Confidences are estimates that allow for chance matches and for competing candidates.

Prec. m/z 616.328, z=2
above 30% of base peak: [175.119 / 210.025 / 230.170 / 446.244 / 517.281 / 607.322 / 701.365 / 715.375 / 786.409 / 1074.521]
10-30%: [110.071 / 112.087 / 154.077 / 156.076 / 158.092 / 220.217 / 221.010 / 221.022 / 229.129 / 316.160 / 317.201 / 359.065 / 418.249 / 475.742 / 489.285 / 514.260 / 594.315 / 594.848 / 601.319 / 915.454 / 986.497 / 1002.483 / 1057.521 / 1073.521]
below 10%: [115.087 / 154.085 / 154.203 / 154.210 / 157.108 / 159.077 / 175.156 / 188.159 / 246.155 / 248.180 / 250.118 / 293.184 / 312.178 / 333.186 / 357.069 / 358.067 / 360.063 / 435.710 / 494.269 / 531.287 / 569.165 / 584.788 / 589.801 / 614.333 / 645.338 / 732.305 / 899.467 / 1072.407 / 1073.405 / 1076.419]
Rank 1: (tmt)-SEAPSPTSAR (0.99)
Formula: C48[13C]4H87N14[15N]O19
Matched intensity: 59%
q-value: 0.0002
Source protein: Molybdenum-pterin-binding protein (DQK91_11315, A0A6P1ZGM8)
Taxon: Oceanidesulfovibrio marinus
Order taken from the database: P6-T7
Fragment matches:
y1+: 175.119
intact tag: 230.170
b2+: 446.244
precursor-H2O++: 607.322
b3+: 517.281
y7+: 715.375
b5+: 701.365
y8+: 786.409
b1+: 317.201
y1-NH3+: 158.092
y9+: 915.454
y3-NH3+: 316.160
a3+: 489.285
a2+: 418.249
y2-NH3+: 229.129
b8+: 986.497
Imm-R-NH3: 112.087
y5-NH3+: 514.260
y2+: 246.155
b7+: 899.467
y1-H2O+: 157.108
internal SA: 159.077
y3+: 333.186
y5+: 531.287
b4+: 614.333

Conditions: The specimen is from Oceanidesulfovibrio marinus. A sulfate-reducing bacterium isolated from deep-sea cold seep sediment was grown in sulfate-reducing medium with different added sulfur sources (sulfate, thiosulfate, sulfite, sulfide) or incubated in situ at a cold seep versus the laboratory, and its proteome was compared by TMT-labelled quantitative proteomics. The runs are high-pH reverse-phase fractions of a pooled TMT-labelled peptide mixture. Sample details: run type: fraction series; strain: CS1; material: cells. Digestion enzyme: trypsin. Fragmentation was carried out by HCD, with Q Exactive Plus as the instrument.